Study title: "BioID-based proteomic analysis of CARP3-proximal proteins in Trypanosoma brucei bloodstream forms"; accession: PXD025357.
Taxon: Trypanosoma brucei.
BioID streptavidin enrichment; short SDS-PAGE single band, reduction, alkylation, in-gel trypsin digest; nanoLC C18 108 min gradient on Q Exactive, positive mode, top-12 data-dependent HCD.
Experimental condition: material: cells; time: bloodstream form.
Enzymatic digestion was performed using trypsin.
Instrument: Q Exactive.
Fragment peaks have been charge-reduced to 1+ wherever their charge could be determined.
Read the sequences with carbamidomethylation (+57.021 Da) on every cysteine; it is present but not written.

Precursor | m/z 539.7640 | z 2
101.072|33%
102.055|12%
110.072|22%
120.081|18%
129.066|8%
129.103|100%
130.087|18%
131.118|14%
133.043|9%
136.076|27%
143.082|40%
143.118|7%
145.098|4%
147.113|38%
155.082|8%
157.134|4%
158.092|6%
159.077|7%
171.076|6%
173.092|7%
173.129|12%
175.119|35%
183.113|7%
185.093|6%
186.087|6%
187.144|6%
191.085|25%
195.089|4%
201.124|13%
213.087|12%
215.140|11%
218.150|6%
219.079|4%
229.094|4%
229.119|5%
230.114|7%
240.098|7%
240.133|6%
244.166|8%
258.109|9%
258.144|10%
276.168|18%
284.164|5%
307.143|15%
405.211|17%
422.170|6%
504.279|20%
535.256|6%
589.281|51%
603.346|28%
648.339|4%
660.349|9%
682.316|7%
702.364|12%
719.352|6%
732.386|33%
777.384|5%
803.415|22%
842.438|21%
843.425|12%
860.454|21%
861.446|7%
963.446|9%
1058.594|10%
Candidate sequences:
  SMQEVVETR (prob. 99%)
Elemental formula: C43H75N13O17S
Precursor error: +0.9 ppm
Share of listed intensity explained: 30%
Precursor neutral mass: 1077.513 Da
Identified fragments:
101.072,immonium Q
102.055,immonium E
158.092,y1-NH3
175.119,y1
191.085,a2
219.079,b2
276.168,y2
405.211,y3
504.279,y4
603.346,y5
732.386,y6
842.438,y7-H2O
843.425,y7-NH3
860.454,y7